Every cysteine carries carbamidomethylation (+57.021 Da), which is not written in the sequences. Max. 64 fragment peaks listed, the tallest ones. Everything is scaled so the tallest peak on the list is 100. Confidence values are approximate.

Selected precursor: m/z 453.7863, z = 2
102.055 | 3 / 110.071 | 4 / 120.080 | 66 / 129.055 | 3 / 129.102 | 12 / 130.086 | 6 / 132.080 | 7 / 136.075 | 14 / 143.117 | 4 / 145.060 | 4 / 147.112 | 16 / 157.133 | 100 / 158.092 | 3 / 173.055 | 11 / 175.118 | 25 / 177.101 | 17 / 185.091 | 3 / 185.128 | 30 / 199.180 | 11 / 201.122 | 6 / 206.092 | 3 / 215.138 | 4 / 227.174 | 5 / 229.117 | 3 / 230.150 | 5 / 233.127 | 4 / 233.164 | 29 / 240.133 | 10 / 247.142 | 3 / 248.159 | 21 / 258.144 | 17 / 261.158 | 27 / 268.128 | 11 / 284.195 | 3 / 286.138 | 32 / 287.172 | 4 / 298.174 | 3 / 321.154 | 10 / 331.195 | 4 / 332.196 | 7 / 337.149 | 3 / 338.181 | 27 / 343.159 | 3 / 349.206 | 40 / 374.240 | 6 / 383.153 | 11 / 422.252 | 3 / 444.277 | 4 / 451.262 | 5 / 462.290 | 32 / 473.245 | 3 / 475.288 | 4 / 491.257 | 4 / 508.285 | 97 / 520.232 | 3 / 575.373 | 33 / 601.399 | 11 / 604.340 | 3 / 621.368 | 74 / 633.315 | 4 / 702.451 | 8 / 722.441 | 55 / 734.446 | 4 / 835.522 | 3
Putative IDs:
1. ALFLITTK (confidence 0.99)
Modifications: none
Chemical formula: C44H75N9O11
Calculated monoisotopic mass: 905.5586 Da
Precursor error: -0.6 ppm
Explained intensity: 53%
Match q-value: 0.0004
Precursor neutral mass: 905.558 Da
Annotated peaks:
102.055 | 3 [unknown] / 110.071 | 4 [unknown] / 120.080 | 66 [Imm-F] / 129.055 | 3 [unknown] / 129.102 | 12 [y_1-H2O] / 130.086 | 6 [y_1-NH3] / 132.080 | 7 [unknown] / 136.075 | 14 [unknown] / 143.117 | 4 [unknown] / 145.060 | 4 [unknown] / 147.112 | 16 [y_1] / 157.133 | 100 [a_2] / 158.092 | 3 [unknown] / 173.055 | 11 [unknown] / 175.118 | 25 [unknown] / 177.101 | 17 [unknown] / 185.091 | 3 [unknown] / 185.128 | 30 [b_2] / 199.180 | 11 [internal LI-CO] / 201.122 | 6 [unknown] / 206.092 | 3 [unknown] / 215.138 | 4 [internal IT] / 227.174 | 5 [internal LI] / 229.117 | 3 [unknown] / 230.150 | 5 [y_2-H2O] / 233.127 | 4 [unknown] / 233.164 | 29 [internal LF-CO] / 240.133 | 10 [unknown] / 247.142 | 3 [unknown] / 248.159 | 21 [y_2] / 258.144 | 17 [unknown] / 261.158 | 27 [internal LF] / 268.128 | 11 [unknown] / 284.195 | 3 [unknown] / 286.138 | 32 [unknown] / 287.172 | 4 [unknown] / 298.174 | 3 [unknown] / 321.154 | 10 [unknown] / 331.195 | 4 [y_3-H2O] / 332.196 | 7 [b_3] / 337.149 | 3 [unknown] / 338.181 | 27 [unknown] / 343.159 | 3 [unknown] / 349.206 | 40 [y_3] / 374.240 | 6 [internal LFL] / 383.153 | 11 [unknown] / 422.252 | 3 [unknown] / 444.277 | 4 [y_4-H2O] / 451.262 | 5 [unknown] / 462.290 | 32 [y_4] / 473.245 | 3 [unknown] / 475.288 | 4 [internal FLIT] / 491.257 | 4 [unknown] / 508.285 | 97 [unknown] / 520.232 | 3 [unknown] / 575.373 | 33 [y_5] / 601.399 | 11 [unknown] / 604.340 | 3 [unknown] / 621.368 | 74 [unknown] / 633.315 | 4 [unknown] / 702.451 | 8 [unknown] / 722.441 | 55 [y_6] / 734.446 | 4 [unknown] / 835.522 | 3 [y_7]

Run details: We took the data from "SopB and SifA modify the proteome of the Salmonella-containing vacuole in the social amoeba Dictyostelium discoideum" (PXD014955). Species in the dataset: Dictyostelium discoideum and Salmonella enterica subsp. enterica serovar Typhimurium str. 14028S. Experimental condition: fraction: gel slice 3. The digest was prepared with trypsin. The fragmentation method was HCD, and the measurements were made on Q Exactive.